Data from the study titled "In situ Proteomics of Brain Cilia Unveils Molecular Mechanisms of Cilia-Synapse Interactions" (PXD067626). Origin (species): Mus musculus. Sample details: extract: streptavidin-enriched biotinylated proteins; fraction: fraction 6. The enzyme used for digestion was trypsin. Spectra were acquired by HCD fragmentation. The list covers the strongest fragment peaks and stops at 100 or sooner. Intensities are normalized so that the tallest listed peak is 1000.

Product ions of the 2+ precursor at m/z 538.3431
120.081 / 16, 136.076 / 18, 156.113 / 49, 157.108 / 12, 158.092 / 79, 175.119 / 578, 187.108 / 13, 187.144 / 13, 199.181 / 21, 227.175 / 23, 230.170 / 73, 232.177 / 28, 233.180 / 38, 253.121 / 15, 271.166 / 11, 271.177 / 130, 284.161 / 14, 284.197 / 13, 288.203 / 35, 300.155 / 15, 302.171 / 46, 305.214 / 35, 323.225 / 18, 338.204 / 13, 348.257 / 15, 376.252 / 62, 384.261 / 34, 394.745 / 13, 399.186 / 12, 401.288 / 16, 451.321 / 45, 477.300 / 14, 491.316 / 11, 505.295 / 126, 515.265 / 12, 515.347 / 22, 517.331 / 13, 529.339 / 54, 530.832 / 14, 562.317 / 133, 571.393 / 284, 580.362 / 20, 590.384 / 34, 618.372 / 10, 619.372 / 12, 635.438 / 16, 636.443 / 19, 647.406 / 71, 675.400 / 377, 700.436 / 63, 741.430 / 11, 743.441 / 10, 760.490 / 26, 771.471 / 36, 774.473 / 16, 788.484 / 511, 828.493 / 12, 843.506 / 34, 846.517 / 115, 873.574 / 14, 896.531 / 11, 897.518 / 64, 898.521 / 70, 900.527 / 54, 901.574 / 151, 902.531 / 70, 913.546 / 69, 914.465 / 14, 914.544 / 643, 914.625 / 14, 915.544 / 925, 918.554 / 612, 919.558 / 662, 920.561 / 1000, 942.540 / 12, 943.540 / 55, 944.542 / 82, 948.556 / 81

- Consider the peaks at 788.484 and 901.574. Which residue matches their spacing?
  Gap 113.090: leucine or isoleucine (L/I), residue mass 113.084.

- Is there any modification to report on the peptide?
  Yes, this peptide has a TMTpro tag on the N-terminus.

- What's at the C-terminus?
  That is arginine (R).

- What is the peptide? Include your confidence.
  (tmtpro)-AEGLLLR
Match confidence: good

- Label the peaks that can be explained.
  y1-H2O = 157.108; y1-NH3 = 158.092; y1 = 175.119; y2-NH3 = 271.177; GLL internal = 284.197; y2 = 288.203; EGL internal = 300.155; whole tag = 305.214; a1 = 348.257; b1 = 376.252; y3-NH3 = 384.261; y3 = 401.288; a2 = 477.300; b2 = 505.295; parent-H2O^2 = 529.339; b3 = 562.317; y5 = 571.393; a4 = 647.406; b4 = 675.400; y6 = 700.436; a5 = 760.490; b5 = 788.484; a6 = 873.574; b6 = 901.574

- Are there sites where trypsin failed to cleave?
  Zero missed sites.